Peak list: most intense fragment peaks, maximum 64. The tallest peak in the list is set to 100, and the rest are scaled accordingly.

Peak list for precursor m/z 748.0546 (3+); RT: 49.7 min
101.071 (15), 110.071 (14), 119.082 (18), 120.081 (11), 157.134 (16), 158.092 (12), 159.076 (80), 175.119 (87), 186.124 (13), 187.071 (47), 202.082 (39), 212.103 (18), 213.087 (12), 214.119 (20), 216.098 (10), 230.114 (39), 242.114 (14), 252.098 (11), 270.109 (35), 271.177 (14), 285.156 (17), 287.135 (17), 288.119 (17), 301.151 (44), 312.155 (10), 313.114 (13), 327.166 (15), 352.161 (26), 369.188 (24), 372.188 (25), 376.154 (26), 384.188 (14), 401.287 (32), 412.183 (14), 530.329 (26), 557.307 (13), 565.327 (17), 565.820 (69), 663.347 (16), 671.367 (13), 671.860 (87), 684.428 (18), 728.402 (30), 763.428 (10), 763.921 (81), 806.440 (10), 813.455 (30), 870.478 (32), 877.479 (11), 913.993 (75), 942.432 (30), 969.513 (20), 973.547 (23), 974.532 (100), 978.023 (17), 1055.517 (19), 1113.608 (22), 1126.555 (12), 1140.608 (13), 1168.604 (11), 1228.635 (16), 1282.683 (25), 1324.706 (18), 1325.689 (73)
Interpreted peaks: 175.119 is y1 +R; 401.287 is y3 +LI; 530.329 is y4 +E; 806.440 is y6 +FQ[Deamidated]; 877.479 is y7 +A; 974.532 is y8 +P; 565.820 is y9^2 +R; 671.860 is y11^2 +PD; 728.402 is y12^2 +I; 763.921 is y13^2 +A; 813.455 is y14^2 +V; 870.478 is y15^2 +N; 913.993 is y16^2 +S; 978.023 is y17^2 +Q; 187.071 is b2 +DA; 288.119 is b3 +T; 158.092 is y1-NH3; 271.177 is y2-NH3; 1113.608 is y9-NH3; 557.307 is y9-NH3^2; 1228.635 is y10-NH3; 1324.706 is y11-H2O; 1325.689 is y11-NH3; 663.347 is y11-NH3^2; 969.513 is y17-NH3^2; 270.109 is b3-H2O; 159.076 is a2; 186.124 is int(NV-CO); 202.082 is int(SN); 212.103 is int(TQ-H2O); 213.087 is int(PD); 214.119 is int(NV); 216.098 is int(QS); 230.114 is int(TQ); 285.156 is int(NVA); 301.151 is int(ATQ); 369.188 is int(PDR); 372.188 is int(SNVA); 101.071 is Imm-Q; 120.081 is Imm-F
Assignment: DATQSNVAIPDRPAFQ[Deamidated]ELIR
Estimated probability: 0.98
Mods: deamidation on Q16 | Elemental formula: C97H156N28O33 | Calculated monoisotopic mass: 2241.1390 Da | Error: +1.3 ppm | Explained intensity: 77% | Bond coverage: 15 of 19 | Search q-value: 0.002 | Neutral mass: 2241.142 Da | Order taken from the database: D1-A2, P10-D11, F15-Q16

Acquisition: Taxon: Scylla paramamosain. Digestion: trypsin. Fragmentation by HCD; spectra measured on Orbitrap Fusion Lumos.